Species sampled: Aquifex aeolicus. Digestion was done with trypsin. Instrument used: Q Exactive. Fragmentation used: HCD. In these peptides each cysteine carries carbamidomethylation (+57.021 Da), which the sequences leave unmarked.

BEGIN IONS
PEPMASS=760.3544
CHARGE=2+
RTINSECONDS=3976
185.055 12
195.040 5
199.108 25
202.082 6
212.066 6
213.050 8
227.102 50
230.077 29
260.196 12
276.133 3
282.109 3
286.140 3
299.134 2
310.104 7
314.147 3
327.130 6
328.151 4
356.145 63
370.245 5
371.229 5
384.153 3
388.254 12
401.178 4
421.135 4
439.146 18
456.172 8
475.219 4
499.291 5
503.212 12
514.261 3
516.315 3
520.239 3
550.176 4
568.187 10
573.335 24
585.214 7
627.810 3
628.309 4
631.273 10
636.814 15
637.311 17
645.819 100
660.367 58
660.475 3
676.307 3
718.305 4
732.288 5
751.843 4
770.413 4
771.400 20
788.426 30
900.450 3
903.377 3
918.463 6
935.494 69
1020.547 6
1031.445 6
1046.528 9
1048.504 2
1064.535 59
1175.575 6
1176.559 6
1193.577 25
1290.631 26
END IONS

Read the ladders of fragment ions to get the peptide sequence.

The precursor has m/z 760.3544 and charge 2+, which gives a neutral mass of 1518.694 Da.

y-ion ladder, read starting at the C-terminus, from H2O plus a proton (19.018):
y2 260.196: +241.178 = maybe K + L/I; order not shown
y3 388.254: +128.058 = Q
y4 516.315: +128.061 = Q
y5 573.335: +57.020 = G
y6 660.367: +87.032 = S
y7 788.426: +128.059 = Q
y8 935.494: +147.068 = F
y9 1064.535: +129.041 = E
y10 1193.577: +129.042 = E
y11 1290.631: +97.054 = P
Last y ion to MH+: 229.07 = maybe D + N; order not shown

b ions in order from the N-terminus, measured from a proton (1.007):
b2 230.077: +229.070 = maybe D + N; order not shown
b3 327.130: +97.053 = P
b4 456.172: +129.042 = E
b5 585.214: +129.042 = E
b6 732.288: +147.074 = F

Result: [229.070]PEEFQSGQQ[241.178], incomplete where a mass is shown.

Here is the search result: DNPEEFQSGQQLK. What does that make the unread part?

DN weighs 229.070, for the gap of 229.070.
LK weighs 241.179, for the gap of 241.178.
Total: 1518.695 Da calculated, 1518.694 Da from the precursor.

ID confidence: very strong
Peak annotations: 199.11 [internal PE-CO]; 202.08 [a2]; 212.07 [b2-H2O]; 213.05 [b2-NH3]; 227.10 [internal PE]; 230.08 [b2]; 260.20 [y2]; 276.13 [internal FQ]; 299.13 [a3]; 310.10 [b3-NH3]; 314.15 [internal GQQ]; 327.13 [b3]; 356.15 [internal PEE]; 370.25 [y3-H2O]; 371.23 [y3-NH3]; 388.25 [y3]; 401.18 [internal QSGQ]; 439.15 [b4-NH3]; 456.17 [b4]; 499.29 [y4-NH3]; 503.21 [internal PEEF]; 516.32 [y4]; 568.19 [b5-NH3]; 573.34 [y5]; 585.21 [b5]; 631.27 [internal PEEFQ]; 636.81 [y11-H2O^2]; 637.31 [y11-NH3^2]; 645.82 [y11^2]; 660.37 [y6]; 718.31 [internal PEEFQS]; 732.29 [b6]; 751.84 [parent-NH3^2]; 770.41 [y7-H2O]; 771.40 [y7-NH3]; 788.43 [y7]; 918.46 [y8-NH3]; 935.49 [y8]; 1046.53 [y9-H2O]; 1064.54 [y9]; 1175.58 [y10-H2O]; 1176.56 [y10-NH3]; 1193.58 [y10]; 1290.63 [y11]